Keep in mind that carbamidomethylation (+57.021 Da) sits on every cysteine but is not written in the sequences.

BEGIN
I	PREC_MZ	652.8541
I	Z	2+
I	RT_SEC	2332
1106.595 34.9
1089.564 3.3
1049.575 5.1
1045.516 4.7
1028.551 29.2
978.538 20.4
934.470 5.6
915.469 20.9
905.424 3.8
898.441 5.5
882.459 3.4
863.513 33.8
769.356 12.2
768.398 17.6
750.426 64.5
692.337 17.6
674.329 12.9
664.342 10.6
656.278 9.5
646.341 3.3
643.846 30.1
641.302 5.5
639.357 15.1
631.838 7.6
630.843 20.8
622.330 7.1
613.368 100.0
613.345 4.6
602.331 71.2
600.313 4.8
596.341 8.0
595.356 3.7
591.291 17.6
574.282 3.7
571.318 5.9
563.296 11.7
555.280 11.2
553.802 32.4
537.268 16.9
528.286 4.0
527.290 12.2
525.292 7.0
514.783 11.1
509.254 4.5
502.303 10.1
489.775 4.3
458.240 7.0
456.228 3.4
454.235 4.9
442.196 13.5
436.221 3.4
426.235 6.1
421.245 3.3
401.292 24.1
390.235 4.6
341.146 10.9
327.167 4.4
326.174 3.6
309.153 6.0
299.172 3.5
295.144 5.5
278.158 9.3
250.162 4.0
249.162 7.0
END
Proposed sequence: TPGADLHPDLIR, probability 99%
Mods: none
Calculated mass: 1303.6884 Da
Error: +4.0 ppm
Intensity explained: 66%
Bonds covered: 9 of 11
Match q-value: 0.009
Precursor neutral mass: 1303.694 Da
Order not fixed by the main ion series: P8-D9, I11-R12
Fragment annotation: a4+ = 299.172, b4-H2O+ = 309.153, PDL internal = 326.174, b4+ = 327.167, PGAD internal = 341.146, y3+ = 401.292, b5+ = 442.196, y8++ = 489.775, b10++ = 509.254, y9++ = 525.292, b6-H2O+ = 537.268, y10++ = 553.802, b6+ = 555.280, PGADLH internal = 591.291, y5-H2O+ = 595.356, y5-NH3+ = 596.341, y11++ = 602.331, y5+ = 613.368, precursor-H2O++ = 643.846, a7+ = 664.342, b7-H2O+ = 674.329, b7+ = 692.337, y6+ = 750.426, y7+ = 863.513, y8+ = 978.538, y9+ = 1049.575, y10-NH3+ = 1089.564, y10+ = 1106.595

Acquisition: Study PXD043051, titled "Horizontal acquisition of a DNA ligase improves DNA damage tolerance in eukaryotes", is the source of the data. The biological material was derived from Adineta vaga. The sample: material: whole animal soluble protein extract. Digestion was done with trypsin. Tandem mass spectra were obtained on timsTOF Pro.